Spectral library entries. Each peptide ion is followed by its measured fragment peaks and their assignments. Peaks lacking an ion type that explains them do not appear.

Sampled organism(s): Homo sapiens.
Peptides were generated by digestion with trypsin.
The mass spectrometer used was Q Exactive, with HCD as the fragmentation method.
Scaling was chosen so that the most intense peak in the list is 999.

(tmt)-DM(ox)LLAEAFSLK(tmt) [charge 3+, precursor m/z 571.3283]
120.08 565 F immonium
173.09 75 internal AE-CO
201.09 195 internal AE
207.11 50 internal FS-CO
217.10 25 internal FS-H2O
230.17 389 intact tag
235.11 45 internal FS
345.20 124 b1
376.28 999 y1
428.23 107 b2-CH4SO
489.36 565 y2
492.23 438 b2
541.32 154 b3-CH4SO
558.38 22 y3-H2O
576.39 769 y3
577.32 219 a3
605.32 811 b3
654.40 250 b4-CH4SO
690.41 67 a4
718.40 566 b4
723.46 278 y4
725.44 161 b5-CH4SO
789.44 445 b5
794.50 107 y5
854.48 238 b6-CH4SO
918.47 289 b6
925.52 129 b7-CH4SO
989.52 139 b7
Assignment confidence: 99%

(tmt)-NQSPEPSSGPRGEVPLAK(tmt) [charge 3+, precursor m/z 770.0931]
230.17 999 intact tag
316.22 121 a1
329.23 74 y4++
344.21 512 b1
376.28 259 y1
444.28 196 a2
447.31 293 y2
472.27 402 b2
531.31 170 a3
541.29 80 b3-H2O
559.30 475 b3
560.40 122 y3
598.37 73 y9++
657.45 798 y4
753.93 42 y13-NH3++
754.43 43 y13-NH3++ iso1
756.52 137 y5
757.40 203 a5
762.44 592 y13++
764.42 294 p-NH3+++
776.88 136 b13++
785.40 635 b5
875.49 246 y15++
919.00 72 y16++
919.50 157 y16++ iso1
942.58 106 y7
969.48 80 b7
Assignment confidence: 99%

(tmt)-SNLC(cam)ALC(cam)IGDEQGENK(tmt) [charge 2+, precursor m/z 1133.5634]
230.17 999 intact tag
289.21 71 a1
317.20 176 b1
376.28 341 y1
403.25 80 a2
431.25 459 b2
490.32 283 y2
516.33 227 a3
544.33 293 b3
676.38 414 y4
704.36 644 b4
747.40 190 a5
775.40 751 b5
804.44 202 y5
860.48 76 a6
888.48 406 b6
915.47 55 y6-H2O
933.48 317 y6
1020.51 164 a7
1048.51 424 b7
1105.53 492 y8
1124.56 172 p-H2O++
1161.59 100 b8
1218.62 232 b9
1333.64 194 b10
1378.64 332 y10
Assignment confidence: 99%